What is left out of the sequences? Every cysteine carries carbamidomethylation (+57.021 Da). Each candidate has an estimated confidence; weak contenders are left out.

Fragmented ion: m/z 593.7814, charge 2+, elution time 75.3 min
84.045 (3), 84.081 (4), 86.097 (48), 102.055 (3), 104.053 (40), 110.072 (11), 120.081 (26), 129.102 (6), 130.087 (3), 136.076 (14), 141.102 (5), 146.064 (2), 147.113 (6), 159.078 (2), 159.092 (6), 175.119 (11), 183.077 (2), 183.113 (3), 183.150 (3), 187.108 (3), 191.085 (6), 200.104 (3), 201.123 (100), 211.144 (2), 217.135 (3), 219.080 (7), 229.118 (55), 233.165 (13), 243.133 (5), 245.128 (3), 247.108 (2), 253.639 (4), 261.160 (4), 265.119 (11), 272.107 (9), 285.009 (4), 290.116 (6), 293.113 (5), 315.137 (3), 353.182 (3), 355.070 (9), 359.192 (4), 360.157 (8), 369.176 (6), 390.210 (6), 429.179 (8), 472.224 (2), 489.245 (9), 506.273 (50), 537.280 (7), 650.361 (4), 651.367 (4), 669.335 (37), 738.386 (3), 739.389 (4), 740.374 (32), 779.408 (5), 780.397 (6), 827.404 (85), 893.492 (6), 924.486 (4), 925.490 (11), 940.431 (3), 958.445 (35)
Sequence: DLMSAYPFSR
Confidence: very strong, 99%
Other contenders: -
Precursor mass error: -0.5 ppm; Cleavages seen: 6 of 9; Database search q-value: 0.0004; Measured neutral mass: 1185.548 Da; Order taken from the database: D1-L2, P7-S9
Peak assignments:
175.12 y1+
506.27 y4+
669.34 y5+
740.37 y6+
827.40 y7+
958.45 y8+
229.12 b2+
360.16 b3+
489.25 y4-NH3+
940.43 y8-H2O+
429.18 b4-H2O+
201.12 a2+
159.08 int(SA)
191.09 int(MS-CO)
217.14 int(PF-CO)
219.08 int(MS)
245.13 int(PF)
272.11 int(MSA-H2O)
290.12 int(MSA)
86.10 L/I immonium
104.05 M immonium
120.08 F immonium
136.08 Y immonium

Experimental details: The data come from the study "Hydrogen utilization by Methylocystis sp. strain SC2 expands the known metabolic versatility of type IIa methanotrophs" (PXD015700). Sample species: Methylocystis hydrogenophila. Cell pellets lysed by sonication in 2% sodium deoxycholate with TCEP at 95 °C, alkylated with iodoacetamide, digested with LysC and trypsin, SDC removed with TFA, C18 desalted; label-free LC-MS/MS on Q Exactive. Sample conditions: strain: SC2; material: cells. Proteins were cut into peptides with trypsin. The peptides were measured on Q Exactive.